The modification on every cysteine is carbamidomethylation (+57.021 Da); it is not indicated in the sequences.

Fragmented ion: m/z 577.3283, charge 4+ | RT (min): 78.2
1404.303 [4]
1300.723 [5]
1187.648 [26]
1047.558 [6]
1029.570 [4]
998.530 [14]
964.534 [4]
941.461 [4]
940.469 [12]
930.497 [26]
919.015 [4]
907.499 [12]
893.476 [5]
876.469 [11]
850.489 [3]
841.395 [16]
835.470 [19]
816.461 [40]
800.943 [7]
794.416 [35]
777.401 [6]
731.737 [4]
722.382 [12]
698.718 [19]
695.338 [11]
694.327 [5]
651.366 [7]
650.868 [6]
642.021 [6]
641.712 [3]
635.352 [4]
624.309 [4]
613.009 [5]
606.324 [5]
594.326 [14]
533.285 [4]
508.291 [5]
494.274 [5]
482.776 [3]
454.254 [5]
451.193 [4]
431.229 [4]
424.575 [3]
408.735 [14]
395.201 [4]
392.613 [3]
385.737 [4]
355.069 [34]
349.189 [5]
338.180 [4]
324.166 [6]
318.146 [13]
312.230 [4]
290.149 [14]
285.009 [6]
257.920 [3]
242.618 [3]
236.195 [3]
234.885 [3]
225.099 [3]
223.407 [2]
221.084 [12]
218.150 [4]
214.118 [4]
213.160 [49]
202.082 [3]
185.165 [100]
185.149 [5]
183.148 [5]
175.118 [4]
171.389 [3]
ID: IVAVSHVSNVLGTVNPIKEMAK
Reliability: 99%
Monoisotopic mass: 2305.2828 Da | Mass error: +0.6 ppm | Bonds covered: 15 of 21 | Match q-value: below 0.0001 | Source protein: Cysteine desulfurase SufS (sufS, O32164) | Species: Bacillus subtilis | Measured neutral mass: 2305.284 Da | Residues whose order the peaks leave open: A3-V4, S8-N9, G12-T13, P16-I17, K18-E19, A21-K22
Assignments:
218.15,y2+
349.19,y3+
606.32,y5+
816.46,y7+
408.74,y7++
930.50,y8+
1029.57,y9+
1187.65,y11+
594.33,y11++
1300.72,y12+
650.87,y12++
800.94,y15++
850.49,y16++
919.02,y17++
613.01,y17+++
642.02,y18+++
1047.56,y20++
698.72,y20+++
731.74,y21+++
213.16,b2+
907.50,b9+
454.25,b9++
185.17,a2+
202.08,internal SN
214.12,internal NV
225.10,internal SH
324.17,internal VSH
395.20,internal AVSH
651.37,y12++ iso1

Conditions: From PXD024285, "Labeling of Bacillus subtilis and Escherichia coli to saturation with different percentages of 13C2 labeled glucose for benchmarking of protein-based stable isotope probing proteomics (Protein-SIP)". Species in the dataset: Escherichia coli and Bacillus subtilis subsp. subtilis 6051-HGW. Recorded for this sample: strain: ATCC 6051; material: cells; medium: Bacillus minimal medium with glucose; treatment: glucose-2-13C labeling; dose: 0% 13C2 glucose (natural abundance). The proteins were cleaved with trypsin. Fragment spectra were generated by HCD and measured on Q Exactive Plus.